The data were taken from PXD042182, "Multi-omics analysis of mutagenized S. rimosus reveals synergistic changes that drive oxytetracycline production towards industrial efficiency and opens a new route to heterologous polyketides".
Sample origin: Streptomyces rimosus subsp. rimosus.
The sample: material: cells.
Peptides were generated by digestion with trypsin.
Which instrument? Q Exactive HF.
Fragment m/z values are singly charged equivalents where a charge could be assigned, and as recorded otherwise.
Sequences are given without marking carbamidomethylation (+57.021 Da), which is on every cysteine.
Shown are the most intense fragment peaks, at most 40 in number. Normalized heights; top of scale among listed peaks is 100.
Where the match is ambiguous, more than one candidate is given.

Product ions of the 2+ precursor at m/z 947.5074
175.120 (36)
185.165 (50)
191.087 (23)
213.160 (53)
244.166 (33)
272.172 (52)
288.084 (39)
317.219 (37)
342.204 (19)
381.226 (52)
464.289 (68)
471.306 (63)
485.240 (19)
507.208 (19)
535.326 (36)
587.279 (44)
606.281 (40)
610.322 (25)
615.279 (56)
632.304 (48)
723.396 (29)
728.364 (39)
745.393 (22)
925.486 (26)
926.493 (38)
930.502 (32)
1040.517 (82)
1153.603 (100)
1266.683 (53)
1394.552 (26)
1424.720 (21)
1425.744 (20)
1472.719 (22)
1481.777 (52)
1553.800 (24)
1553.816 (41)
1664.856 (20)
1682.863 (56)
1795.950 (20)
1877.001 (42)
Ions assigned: 175.120 -> y1 +R, 272.172 -> y2 +P, 471.306 -> y4 +AK, 723.396 -> y6 +HD, 925.486 -> y8 +TT, 1040.517 -> y9 +D, 1153.603 -> y10 +L, 1266.683 -> y11 +L, 1481.777 -> y14 +GGT, 213.160 -> b2 +VL, 342.204 -> b3 +E, 610.322 -> b7-H2O, 185.165 -> a2
Best hit: VLEAGGTLLDTTHDAKPR
Est. probability: 99%
Chemical formula: C81H136N24O28 | Bond coverage: 11 of 17 | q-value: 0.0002 | From protein: Glyoxalase-like domain protein (SRIMR7_32695, A0ABY3ZAW7) | Location: 94-111 | Taxon: Streptomyces rimosus | Precursor neutral mass: 1893.000 Da | Order not fixed by the main ion series: V1-L2, G5-T7, H13-D14, A15-K16